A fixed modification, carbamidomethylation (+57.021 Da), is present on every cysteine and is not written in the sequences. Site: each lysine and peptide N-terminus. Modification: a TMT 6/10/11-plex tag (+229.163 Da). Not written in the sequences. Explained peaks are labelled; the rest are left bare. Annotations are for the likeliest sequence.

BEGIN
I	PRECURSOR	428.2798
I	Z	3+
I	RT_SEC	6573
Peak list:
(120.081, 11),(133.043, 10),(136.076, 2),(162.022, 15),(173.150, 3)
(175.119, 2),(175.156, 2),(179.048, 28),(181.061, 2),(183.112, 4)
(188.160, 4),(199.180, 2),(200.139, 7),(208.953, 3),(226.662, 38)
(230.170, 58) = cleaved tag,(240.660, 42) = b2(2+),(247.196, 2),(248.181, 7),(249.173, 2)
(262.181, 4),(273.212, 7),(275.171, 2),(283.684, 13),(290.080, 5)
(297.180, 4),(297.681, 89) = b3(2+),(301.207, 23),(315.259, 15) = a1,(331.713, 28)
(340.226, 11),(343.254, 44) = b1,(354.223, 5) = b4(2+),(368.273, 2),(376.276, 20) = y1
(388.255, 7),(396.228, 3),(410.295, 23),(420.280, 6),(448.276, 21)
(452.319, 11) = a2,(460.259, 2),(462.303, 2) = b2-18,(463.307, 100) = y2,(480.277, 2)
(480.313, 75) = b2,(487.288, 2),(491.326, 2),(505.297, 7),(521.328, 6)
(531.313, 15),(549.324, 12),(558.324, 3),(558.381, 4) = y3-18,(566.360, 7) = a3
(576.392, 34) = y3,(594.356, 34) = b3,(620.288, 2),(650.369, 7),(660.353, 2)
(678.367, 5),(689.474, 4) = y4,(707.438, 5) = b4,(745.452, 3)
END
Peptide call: LHNLISK
Confidence: 0.99
Runners-up: none close
Mods: only the fixed ones | Monoisotopic mass: 1281.8175 Da | Precursor error: +0.1 ppm | Matched intensity: 60% | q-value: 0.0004 | Neutral mass: 1281.818 Da

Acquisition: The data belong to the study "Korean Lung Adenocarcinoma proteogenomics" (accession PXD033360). Sampled organism(s): Homo sapiens. Experimental condition: material: lung tissue; clinical group: never-smoker lung adenocarcinoma without EGFR or ALK alteration; extract: tryptic peptides, high-pH reversed-phase fraction, global proteome; fraction: 5. The proteins had been digested by trypsin. How were the spectra acquired? On Q Exactive, using HCD.